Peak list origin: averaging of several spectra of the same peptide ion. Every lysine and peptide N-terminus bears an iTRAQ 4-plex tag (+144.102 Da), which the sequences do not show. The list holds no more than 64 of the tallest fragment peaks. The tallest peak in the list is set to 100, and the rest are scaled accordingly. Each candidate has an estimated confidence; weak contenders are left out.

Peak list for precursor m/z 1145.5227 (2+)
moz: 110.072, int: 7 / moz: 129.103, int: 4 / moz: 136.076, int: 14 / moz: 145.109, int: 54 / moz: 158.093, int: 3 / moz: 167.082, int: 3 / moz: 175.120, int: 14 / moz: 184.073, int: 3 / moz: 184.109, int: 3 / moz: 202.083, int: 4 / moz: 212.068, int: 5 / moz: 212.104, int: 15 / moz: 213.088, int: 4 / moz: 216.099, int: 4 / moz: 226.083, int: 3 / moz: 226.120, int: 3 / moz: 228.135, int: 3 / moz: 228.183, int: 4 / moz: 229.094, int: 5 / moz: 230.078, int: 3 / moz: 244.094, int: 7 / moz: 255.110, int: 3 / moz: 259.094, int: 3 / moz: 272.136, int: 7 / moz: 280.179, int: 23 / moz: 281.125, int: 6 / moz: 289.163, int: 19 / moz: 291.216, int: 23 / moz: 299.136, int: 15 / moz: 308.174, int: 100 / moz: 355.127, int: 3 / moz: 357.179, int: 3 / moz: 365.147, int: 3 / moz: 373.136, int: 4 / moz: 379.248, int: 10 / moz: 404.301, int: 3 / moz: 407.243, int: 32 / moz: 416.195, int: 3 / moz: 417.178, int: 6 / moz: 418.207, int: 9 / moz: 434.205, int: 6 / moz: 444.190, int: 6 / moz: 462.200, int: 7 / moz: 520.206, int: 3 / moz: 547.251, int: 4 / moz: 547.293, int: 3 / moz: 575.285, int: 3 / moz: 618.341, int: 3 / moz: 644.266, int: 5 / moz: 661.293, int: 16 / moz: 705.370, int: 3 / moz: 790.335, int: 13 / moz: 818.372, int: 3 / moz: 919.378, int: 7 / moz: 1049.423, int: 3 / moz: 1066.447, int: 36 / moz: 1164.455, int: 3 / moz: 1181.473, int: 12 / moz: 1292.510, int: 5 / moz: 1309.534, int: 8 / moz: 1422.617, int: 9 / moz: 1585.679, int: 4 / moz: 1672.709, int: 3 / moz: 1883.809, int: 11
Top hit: YVPNSYLQDFEENEENR
P(correct): 99%
Mods: only the fixed ones; Formula: C97[13C]3H144N25[15N]O36; Backbone bonds with an ion: 15 of 16; Order not fixed by the main ion series: P3-N4
What each peak is:
| m/z | ion |
|---|---|
| 175.12 | y_1+ +R |
| 289.16 | y_2+ +N |
| 418.21 | y_3+ +E |
| 547.25 | y_4+ +E |
| 661.29 | y_5+ +N |
| 790.34 | y_6+ +E |
| 919.38 | y_7+ +E |
| 1066.45 | y_8+ +F |
| 1181.47 | y_9+ +D |
| 1309.53 | y_10+ +Q |
| 1422.62 | y_11+ +L |
| 1585.68 | y_12+ +Y |
| 1672.71 | y_13+ +S |
| 1883.81 | y_15+ +PN |
| 308.17 | b_1+ +Y |
| 407.24 | b_2+ +V |
| 618.34 | b_4+ +PN |
| 705.37 | b_5+ +S |
| 158.09 | y_1-NH3+ |
| 272.14 | y_2-NH3+ |
| 644.27 | y_5-NH3+ |
| 1049.42 | y_8-NH3+ |
| 1164.46 | y_9-NH3+ |
| 1292.51 | y_10-NH3+ |
| 280.18 | a_1+ |
| 379.25 | a_2+ |
| 184.07 | internal NS-H2O |
| 184.11 | internal PN-CO |
| 202.08 | internal NS |
| 212.10 | internal PN |
| 216.10 | internal QD-CO |
| 244.09 | internal QD |
| 259.09 | internal EE |
| 281.13 | internal PNS-H2O |
| 299.14 | internal PNS |
| 355.13 | internal EEN-H2O |
| 357.18 | internal LQD |
| 365.15 | internal NSY |
| 373.14 | internal EEN |
| 462.20 | internal PNSY |
| 520.21 | internal QDFE |
| 575.29 | internal PNSYL |
| 136.08 | Imm-Y |
| 145.11 | whole tag |

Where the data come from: The biological material was derived from Plasmodium falciparum. The method of fragmentation was HCD.